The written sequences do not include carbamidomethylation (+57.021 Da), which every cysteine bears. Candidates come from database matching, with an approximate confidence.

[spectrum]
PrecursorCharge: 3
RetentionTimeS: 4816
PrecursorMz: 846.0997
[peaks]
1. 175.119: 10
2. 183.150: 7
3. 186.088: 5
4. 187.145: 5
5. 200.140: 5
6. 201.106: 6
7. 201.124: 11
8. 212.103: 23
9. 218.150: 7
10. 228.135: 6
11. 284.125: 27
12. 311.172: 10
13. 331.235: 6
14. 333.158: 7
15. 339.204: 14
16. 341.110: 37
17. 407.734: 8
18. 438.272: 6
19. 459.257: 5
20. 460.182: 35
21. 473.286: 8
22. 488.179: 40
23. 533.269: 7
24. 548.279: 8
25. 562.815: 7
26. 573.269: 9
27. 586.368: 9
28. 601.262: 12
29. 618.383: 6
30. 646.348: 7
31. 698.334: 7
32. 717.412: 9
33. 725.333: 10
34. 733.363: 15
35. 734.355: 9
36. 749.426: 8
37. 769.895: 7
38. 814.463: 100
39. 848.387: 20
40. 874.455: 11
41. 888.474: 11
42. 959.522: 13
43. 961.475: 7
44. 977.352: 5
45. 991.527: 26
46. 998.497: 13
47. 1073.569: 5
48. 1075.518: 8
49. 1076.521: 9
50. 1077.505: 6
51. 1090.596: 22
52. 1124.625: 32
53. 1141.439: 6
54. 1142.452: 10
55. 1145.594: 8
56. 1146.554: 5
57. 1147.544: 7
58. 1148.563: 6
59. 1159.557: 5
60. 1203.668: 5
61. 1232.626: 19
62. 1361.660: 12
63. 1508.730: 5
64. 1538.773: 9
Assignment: DLGGMSPIQVPADMPNVPMLAINR
Probability: 0.90
Modifications: none
Molecular formula: C109H182N30O33S3
Theoretical neutral mass: 2535.2648 Da
Matched intensity: 37%
Annotation:
175.119 → y1
473.286 → y4
586.368 → y5
717.412 → y6
814.463 → y7
407.734 → y7(2+)
1124.625 → y10
562.815 → y10(2+)
1538.773 → y14
769.895 → y14(2+)
998.497 → b10
874.455 → y16-H2O(2+)
201.124 → a2
228.135 → int LGG
284.125 → int PAD
311.172 → int PNV
339.204 → int PIQ
438.272 → int PIQV

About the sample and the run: The protease used was trypsin. Tandem mass spectra were obtained by HCD.